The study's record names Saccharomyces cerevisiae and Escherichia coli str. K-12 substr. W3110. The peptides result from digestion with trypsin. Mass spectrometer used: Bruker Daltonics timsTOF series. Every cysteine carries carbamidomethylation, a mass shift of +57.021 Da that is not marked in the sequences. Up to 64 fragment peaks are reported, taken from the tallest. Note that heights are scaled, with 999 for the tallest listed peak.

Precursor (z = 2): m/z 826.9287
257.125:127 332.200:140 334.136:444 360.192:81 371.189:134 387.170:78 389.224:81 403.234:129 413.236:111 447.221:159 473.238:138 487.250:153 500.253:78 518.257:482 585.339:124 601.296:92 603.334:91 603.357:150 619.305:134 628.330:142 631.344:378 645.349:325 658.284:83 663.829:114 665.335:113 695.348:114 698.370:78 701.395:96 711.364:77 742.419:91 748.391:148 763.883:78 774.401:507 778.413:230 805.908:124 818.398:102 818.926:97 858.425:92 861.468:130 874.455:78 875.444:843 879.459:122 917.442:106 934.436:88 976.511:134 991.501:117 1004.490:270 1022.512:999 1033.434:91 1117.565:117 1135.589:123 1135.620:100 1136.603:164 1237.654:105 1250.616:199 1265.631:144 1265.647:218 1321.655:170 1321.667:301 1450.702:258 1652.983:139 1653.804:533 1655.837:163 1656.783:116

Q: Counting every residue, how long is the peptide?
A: 14 amino acid residues.

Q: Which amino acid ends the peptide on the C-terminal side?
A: That is glutamine (Q).

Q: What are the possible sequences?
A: ALFADLFTEKELQQ
Conf.: 99%
Other contenders: none close

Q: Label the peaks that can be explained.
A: 257.13 [y2-H2O], 332.20 [b3], 371.19 [y3-NH3], 403.23 [b4], 447.22 [internal LFAD], 500.25 [b5-H2O], 518.26 [b5], 628.33 [y5-NH3], 631.34 [b6], 645.35 [y5], 774.40 [y6], 778.41 [b7], 858.43 [y7-NH3], 875.44 [y7], 879.46 [b8], 1004.49 [y8-H2O], 1022.51 [y8], 1135.59 [y9], 1136.60 [b10], 1250.62 [y10], 1265.65 [b11], 1321.67 [y11], 1450.70 [y12-H2O]

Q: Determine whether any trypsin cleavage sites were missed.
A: Missed sites: 1, after K10.